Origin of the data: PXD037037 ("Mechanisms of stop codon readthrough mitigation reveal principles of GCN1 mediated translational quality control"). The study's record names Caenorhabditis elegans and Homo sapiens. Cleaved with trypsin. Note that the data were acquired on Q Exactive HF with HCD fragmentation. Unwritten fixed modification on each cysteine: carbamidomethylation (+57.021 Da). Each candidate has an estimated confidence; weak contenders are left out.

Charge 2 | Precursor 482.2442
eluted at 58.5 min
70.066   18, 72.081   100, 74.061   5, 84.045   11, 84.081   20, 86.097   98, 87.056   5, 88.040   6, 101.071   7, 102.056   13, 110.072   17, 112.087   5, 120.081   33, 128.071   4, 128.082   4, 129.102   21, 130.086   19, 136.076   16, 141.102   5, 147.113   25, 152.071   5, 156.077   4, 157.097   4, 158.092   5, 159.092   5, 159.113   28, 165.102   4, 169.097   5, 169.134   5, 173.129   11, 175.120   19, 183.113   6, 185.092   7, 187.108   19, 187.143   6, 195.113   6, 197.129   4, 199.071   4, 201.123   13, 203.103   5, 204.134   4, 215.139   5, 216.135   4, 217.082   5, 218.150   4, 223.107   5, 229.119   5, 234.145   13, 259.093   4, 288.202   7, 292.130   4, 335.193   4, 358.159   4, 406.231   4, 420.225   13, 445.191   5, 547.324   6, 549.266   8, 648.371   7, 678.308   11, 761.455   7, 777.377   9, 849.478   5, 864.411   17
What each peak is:
- imm(V), 72.081
- a2, 159.113
- y1, 147.113
- y1-18, 129.102
- imm(K-17), 84.081
- b2, 187.108
- y1-17, 130.086
- y7, 864.411
- y2, 234.145
- y3, 420.225
- imm(E), 102.056
- y5, 678.308
- imm(E-18), 84.045
- y6, 777.377
- y4, 549.266
- b2-18, 169.097
- int. SVEE, 445.191
- imm(W), 159.092
- y2-18, 216.135
- int. VEE, 358.159
ID: VSVEEWSK (high, 99%)
Mods: none
Molecular formula: C43H66N10O15
Calculated mass: 962.4709 Da
Precursor error: +3.0 ppm
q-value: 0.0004
Taxon: Caenorhabditis elegans